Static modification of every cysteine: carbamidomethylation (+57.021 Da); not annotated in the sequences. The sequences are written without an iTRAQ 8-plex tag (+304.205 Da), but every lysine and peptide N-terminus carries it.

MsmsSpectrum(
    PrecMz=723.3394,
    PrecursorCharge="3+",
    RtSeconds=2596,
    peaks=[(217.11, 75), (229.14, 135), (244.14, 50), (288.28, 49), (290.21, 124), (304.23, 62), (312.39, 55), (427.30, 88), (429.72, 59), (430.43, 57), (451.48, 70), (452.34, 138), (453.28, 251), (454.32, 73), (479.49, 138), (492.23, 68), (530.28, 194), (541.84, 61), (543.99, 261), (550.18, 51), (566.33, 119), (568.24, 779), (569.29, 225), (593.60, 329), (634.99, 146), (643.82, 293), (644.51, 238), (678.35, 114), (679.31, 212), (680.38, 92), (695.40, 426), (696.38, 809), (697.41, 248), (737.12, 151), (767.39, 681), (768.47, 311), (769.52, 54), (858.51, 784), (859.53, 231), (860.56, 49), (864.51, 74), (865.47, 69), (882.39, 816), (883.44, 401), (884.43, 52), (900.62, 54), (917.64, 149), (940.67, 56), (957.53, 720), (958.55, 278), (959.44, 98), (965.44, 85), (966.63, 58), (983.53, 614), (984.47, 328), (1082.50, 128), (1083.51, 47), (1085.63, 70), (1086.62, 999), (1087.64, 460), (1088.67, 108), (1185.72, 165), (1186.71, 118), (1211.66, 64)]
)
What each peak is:
| m/z | ion |
|---|---|
| 290.21 | y2 |
| 452.34 | b1 |
| 453.28 | y3 |
| 454.32 | y3 iso1 |
| 479.49 | b5++ |
| 492.23 | y8++ |
| 541.84 | y9++ |
| 543.99 | b6++ |
| 566.33 | b2 |
| 568.24 | y4 |
| 569.29 | y4 iso1 |
| 593.60 | b7++ |
| 634.99 | b8-H2O++ |
| 643.82 | b8++ |
| 678.35 | y5-H2O or b3-NH3 |
| 679.31 | y5-NH3 |
| 680.38 | y5-NH3 iso1 |
| 695.40 | b3 |
| 696.38 | y5 |
| 697.41 | y5 iso1 |
| 737.12 | b10++ |
| 767.39 | y6 |
| 768.47 | y6 iso1 |
| 858.51 | b4 or b12++ |
| 864.51 | y7-H2O |
| 882.39 | y7 |
| 883.44 | y7 iso1 |
| 957.53 | b5 |
| 958.55 | b5 iso1 |
| 965.44 | y8-H2O |
| 966.63 | y8-H2O iso1 |
| 983.53 | y8 |
| 984.47 | y8 iso1 |
| 1082.50 | y9 |
| 1083.51 | y9 iso1 |
| 1086.62 | b6 |
| 1087.64 | b6 iso1 |
| 1185.72 | b7 |
| 1186.71 | b7 iso1 |
| 1211.66 | y10 |
Best candidate: FNEYVEVTDAQDYDR
Confidence: 99%
PTMs: only the fixed ones
Precursor error: -2.2 ppm
Matched intensity: 85%
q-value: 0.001
Precursor neutral mass: 2166.996 Da

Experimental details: The biological source of the sample is Rattus rattus. The proteins were cleaved with trypsin. Spectra were acquired by CID fragmentation; the instrument was LTQ Orbitrap Velos. Fragments were measured at unit resolution, so match them within 0.5 m/z.